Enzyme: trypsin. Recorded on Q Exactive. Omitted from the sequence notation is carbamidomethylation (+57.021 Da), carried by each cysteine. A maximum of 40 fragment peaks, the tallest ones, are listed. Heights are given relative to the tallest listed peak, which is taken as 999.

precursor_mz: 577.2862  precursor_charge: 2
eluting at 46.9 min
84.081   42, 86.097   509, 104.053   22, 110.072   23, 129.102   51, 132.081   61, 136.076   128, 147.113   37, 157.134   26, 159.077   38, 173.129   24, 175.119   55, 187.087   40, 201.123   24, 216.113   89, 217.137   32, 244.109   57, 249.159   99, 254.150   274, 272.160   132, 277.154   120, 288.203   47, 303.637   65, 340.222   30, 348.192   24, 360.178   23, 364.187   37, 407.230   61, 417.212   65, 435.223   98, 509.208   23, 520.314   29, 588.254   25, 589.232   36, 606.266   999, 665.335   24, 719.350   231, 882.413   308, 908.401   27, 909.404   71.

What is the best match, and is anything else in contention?
ASIYLPSSCR
Estimated confidence: high, 99%

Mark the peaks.
mz,ion
86.097,imm L/I
136.076,imm Y
159.077,b(2)
173.129,SI-CO internal
175.119,y(1)
201.123,SI internal
249.159,IY-CO internal
254.150,b(3)-H2O
272.160,b(3)
277.154,IY internal
303.637,y(5)^2+
360.178,y(6)^2+
364.187,SIY internal
407.230,a(4)
417.212,b(4)-H2O
435.223,b(4)
509.208,y(4)
588.254,y(5)-H2O
606.266,y(5)
719.350,y(6)
882.413,y(7)